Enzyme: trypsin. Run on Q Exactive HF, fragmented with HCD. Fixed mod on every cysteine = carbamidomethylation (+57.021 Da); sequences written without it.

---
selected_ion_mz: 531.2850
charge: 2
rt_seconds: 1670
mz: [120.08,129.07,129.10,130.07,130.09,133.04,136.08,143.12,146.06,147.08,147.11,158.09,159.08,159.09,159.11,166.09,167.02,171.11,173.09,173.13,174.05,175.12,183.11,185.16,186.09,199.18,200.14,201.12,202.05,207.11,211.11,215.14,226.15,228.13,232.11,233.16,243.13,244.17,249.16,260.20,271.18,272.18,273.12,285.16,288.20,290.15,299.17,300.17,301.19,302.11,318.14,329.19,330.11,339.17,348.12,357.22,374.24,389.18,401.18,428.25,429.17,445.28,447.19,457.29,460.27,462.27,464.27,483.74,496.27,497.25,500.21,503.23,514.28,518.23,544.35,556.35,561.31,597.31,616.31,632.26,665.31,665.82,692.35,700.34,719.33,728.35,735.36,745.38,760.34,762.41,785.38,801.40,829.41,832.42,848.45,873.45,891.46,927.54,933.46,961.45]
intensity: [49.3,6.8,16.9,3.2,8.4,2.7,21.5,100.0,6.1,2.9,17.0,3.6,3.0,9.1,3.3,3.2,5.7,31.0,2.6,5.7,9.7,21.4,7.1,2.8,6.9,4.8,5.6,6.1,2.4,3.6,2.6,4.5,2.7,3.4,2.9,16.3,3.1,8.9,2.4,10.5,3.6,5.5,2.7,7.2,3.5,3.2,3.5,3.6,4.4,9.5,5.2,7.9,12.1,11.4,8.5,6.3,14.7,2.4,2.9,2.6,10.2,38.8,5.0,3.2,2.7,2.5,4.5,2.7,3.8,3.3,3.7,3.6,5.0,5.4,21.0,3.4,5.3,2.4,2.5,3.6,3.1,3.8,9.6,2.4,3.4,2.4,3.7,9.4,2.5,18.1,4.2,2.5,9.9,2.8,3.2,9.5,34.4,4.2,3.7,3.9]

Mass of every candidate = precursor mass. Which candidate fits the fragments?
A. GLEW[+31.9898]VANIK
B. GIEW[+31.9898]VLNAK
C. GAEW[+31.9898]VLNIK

Chosen: A (GLEW[+31.9898]VANIK). The number of matched b and y ions is 9 for A, 7 for B and 5 for C.

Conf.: highly likely, 90%
Matched peaks:
- y1, 147.11
- y2, 260.20
- y3, 374.24
- y4, 445.28
- y5, 544.35
- y6, 762.41
- y7, 891.46
- b2, 171.11
- b4, 518.23
- y1-18, 129.10
- y1-17, 130.09
- y3-17, 357.22
- y4-17, 428.25
- y6-17, 745.38
- y7-18, 873.45
- b4-18, 500.21
- a2, 143.12
- AN-28 internal, 158.09
- AN internal, 186.09
- NI-28 internal, 200.14
- LE-28 internal, 215.14
- NI internal, 228.13
- LE internal, 243.13
- VAN internal, 285.16
- W[+31.9898]V-28 internal, 290.15
- ANI internal, 299.17
- W[+31.9898]V internal, 318.14
- EW[+31.9898]-18 internal, 330.11
- EW[+31.9898] internal, 348.12
- W[+31.9898]VA internal, 389.18
- EW[+31.9898]V-18 internal, 429.17
- EW[+31.9898]V internal, 447.19
- W[+31.9898]VAN internal, 503.23
- imm. W, 159.09